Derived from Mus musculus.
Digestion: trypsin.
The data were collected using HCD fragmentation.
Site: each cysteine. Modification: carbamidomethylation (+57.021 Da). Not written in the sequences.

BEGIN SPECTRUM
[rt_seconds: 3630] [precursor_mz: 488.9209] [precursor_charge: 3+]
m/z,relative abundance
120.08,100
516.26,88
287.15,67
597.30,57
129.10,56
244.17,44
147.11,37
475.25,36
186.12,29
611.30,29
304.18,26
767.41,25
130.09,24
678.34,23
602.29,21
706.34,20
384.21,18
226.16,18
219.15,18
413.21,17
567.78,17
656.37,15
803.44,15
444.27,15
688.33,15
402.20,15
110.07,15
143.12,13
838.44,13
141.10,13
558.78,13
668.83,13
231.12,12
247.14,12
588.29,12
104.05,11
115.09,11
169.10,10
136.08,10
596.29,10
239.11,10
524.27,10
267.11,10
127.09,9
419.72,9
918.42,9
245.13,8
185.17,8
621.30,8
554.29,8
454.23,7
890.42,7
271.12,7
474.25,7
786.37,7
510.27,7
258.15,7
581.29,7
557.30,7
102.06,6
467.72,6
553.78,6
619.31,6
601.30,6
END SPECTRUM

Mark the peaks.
[(147.11, "y1 +K"), (244.17, "y2 +P"), (475.25, "y8++"), (581.29, "y10++ +PD"), (304.18, "b2 +FR"), (516.26, "b4 +PD"), (402.20, "b6++ +MR"), (467.72, "b7++ +M"), (524.27, "b8++ +L"), (567.78, "b9++ +S"), (611.30, "b10++ +S"), (129.10, "y1-H2O"), (130.09, "y1-NH3"), (226.16, "y2-H2O"), (287.15, "b2-NH3"), (384.21, "b3-NH3"), (786.37, "b6-NH3"), (558.78, "b9-H2O++"), (602.29, "b10-H2O++"), (104.05, "Imm-M"), (120.08, "Imm-F")]

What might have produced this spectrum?
FRPDMRMLSSPK
Assignment confidence: 0.99

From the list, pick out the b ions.
b2, b4, b6, b7, b8, b9 and b10.

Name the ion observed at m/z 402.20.
The peak at m/z 402.20 belongs to b6++, i.e. the first 6 residues (FRPDMR), charge 2+.

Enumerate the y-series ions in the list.
y1, y2, y8 and y10.

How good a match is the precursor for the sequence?
The calculated m/z comes out at 488.9199, for an error of +2.1 ppm.